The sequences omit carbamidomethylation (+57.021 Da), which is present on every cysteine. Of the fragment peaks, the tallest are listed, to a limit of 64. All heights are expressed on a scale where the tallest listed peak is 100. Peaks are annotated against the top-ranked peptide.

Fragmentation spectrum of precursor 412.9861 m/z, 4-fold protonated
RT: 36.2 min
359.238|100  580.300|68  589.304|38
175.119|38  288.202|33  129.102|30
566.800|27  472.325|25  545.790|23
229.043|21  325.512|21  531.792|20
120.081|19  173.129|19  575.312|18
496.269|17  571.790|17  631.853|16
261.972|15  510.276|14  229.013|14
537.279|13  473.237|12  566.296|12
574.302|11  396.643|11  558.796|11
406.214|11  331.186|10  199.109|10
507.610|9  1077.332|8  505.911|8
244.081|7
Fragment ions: y3 359.238, b10-H2O 2+ 580.300, b10 2+ 589.304, y1 175.119, y2 288.202, y4 472.325, b9 2+ 545.790, imm F 120.081, b8 2+ 510.276, b9-NH3 2+ 537.279, y13 3+ 507.610
First choice: KTDRRQSFASLALR
ID confidence: very strong, 99%
Lower-ranked matches: none close
Formula: C70H121N25O21
Calculated mass: 1647.9169 Da
Mass error: -1.0 ppm
Explained intensity: 52%
Bonds covered: 7 of 13
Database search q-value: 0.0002
Organism: Homo sapiens
Precursor neutral mass: 1647.915 Da
Order taken from the database: T2-F8

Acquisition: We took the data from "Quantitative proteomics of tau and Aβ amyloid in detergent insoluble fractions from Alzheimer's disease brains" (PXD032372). Sample from Homo sapiens. Conditions of this sample: material: frontal cortex; clinical group: Alzheimer's disease. Enzyme: Lys-N. Instrument = Orbitrap Eclipse; fragmentation = HCD.